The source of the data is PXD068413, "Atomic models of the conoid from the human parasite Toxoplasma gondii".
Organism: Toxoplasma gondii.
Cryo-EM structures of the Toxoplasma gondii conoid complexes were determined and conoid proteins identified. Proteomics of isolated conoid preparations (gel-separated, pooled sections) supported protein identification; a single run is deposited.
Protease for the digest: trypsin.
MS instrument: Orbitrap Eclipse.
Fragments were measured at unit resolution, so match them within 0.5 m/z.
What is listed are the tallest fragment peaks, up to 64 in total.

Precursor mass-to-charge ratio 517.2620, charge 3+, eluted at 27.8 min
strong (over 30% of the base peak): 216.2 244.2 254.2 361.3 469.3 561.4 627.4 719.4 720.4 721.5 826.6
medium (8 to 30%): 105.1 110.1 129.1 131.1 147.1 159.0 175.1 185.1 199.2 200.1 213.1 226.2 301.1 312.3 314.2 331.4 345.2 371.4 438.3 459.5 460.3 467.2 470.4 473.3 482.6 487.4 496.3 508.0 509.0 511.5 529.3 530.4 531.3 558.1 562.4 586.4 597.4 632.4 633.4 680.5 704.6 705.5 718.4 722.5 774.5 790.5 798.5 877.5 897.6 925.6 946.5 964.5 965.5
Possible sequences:
1. SQASLVSSASASETPK	99%
Modified residues: none | Formula: C63H108N18O27 | Calculated monoisotopic mass: 1548.7631 Da | Intensity explained: 33% | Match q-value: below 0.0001 | Source protein: Uncharacterized protein (TGME49_227000, S8F125) | Protein positions: 511-526 | Species: Toxoplasma gondii | Order taken from the database: S1-Q2, A3-L5, S12-E13
Explained peaks: y1-H2O 129.1, y1 147.1, b2 216.2, y2-H2O 226.2, y2 244.2, y3 345.2, b5-H2O 469.3, b5 487.4, p-H2O^3+ 511.5, y5 561.4, b6 586.4, y6 632.4, y6 M+1 633.4, y7 719.4, y7 M+1 720.4, y8 790.5, y9 877.5, y10 964.5